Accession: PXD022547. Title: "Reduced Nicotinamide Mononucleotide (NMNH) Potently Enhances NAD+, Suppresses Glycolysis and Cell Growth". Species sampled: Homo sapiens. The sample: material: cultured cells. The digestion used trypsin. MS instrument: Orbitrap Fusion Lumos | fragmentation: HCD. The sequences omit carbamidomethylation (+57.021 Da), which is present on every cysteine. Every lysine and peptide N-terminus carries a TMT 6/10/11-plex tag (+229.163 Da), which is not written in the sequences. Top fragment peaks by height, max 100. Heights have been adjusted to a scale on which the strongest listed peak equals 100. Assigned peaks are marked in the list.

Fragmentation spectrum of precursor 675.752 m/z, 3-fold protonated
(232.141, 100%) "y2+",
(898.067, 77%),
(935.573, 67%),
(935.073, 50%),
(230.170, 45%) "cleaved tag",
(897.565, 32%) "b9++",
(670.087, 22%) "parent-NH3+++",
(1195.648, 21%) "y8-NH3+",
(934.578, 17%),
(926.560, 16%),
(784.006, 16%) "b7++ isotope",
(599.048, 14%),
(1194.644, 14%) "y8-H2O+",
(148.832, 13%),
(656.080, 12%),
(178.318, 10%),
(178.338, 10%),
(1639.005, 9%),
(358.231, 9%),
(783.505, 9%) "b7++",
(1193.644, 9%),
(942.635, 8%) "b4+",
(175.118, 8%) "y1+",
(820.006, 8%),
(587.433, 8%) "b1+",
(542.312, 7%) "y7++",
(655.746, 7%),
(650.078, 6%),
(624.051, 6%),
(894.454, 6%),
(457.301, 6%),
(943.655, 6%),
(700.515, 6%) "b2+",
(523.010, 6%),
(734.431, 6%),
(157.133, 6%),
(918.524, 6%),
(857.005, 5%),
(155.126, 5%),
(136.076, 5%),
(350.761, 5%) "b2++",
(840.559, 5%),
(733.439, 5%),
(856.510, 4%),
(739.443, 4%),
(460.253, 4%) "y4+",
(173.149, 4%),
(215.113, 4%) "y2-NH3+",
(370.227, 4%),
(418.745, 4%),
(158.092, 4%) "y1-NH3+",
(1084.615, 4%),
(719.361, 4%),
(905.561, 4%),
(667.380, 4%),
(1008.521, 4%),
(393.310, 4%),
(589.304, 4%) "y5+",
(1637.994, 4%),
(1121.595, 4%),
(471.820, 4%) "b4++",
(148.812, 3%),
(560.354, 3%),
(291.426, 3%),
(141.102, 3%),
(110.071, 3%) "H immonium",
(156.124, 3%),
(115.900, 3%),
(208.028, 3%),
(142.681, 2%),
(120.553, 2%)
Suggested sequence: KLLEHKEIDGR (99%)
Mods: only the fixed ones; Molecular formula: C82[13C]12H160N21[15N]3O24; Calculated mass: 2024.2351 Da; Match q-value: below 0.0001; Protein match: 26S proteasome regulatory subunit 10B (PSMC6, P62333)